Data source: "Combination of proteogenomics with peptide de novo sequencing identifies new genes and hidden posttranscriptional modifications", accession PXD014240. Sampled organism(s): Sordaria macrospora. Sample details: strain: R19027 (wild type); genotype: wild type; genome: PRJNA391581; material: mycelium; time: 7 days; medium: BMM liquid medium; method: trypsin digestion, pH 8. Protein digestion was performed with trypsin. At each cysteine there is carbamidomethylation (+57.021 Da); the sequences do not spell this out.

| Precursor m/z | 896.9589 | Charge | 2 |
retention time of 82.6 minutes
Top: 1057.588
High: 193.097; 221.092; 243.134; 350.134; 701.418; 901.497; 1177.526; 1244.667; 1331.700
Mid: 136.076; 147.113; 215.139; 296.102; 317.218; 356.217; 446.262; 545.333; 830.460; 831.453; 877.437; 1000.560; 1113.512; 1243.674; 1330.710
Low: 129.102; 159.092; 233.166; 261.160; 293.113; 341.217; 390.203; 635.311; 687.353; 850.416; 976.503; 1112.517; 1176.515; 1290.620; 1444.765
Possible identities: {"GYELSWGVAEGVVEGIK": "firm, 99%"}
Modified residues: none
Formula: C82H125N19O26
Error: -0.6 ppm
Matched intensity: 66%
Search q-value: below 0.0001
Stretches of unproven order: G1-Y2, G11-V12, G15-I16
Ions assigned:
y1: 147.113
y3: 317.218
y4: 446.262
y5: 545.333
y7: 701.418
y8: 830.460
y9: 901.497
y10: 1000.560
y11: 1057.588
y12: 1243.674
y13: 1330.710
b2: 221.092
b3: 350.134
y1-H2O: 129.102
a2: 193.097
int(EL-CO): 215.139
int(EL): 243.134
int(YE): 293.113
Imm-Y: 136.076
Imm-W: 159.092